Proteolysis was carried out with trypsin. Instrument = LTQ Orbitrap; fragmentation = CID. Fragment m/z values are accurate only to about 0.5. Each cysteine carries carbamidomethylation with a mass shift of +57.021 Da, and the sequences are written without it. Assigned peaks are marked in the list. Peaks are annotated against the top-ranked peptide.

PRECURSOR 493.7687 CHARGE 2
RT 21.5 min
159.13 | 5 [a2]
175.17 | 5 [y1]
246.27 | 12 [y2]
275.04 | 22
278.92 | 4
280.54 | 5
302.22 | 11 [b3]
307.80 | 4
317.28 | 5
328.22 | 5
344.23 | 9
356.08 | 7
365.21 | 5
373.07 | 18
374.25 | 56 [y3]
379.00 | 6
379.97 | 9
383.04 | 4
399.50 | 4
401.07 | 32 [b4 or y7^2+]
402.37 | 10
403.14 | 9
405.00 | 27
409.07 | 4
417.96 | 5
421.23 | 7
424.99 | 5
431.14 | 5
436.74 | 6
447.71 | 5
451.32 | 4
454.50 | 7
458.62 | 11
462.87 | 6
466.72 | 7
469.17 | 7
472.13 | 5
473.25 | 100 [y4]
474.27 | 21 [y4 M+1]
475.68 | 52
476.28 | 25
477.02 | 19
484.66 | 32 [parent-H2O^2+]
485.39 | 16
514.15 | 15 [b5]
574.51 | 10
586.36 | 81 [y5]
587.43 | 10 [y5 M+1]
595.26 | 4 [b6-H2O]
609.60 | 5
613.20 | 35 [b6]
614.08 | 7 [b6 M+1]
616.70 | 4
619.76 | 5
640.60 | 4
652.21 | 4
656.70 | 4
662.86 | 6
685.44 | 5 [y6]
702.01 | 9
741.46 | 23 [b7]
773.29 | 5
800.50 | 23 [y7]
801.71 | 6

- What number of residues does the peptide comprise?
  9 residues in total.

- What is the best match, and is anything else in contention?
  1. GEDVLVQAR (confident)

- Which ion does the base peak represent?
  m/z 473.25 corresponds to y4, i.e. the last 4 residues (VQAR), charge 1+.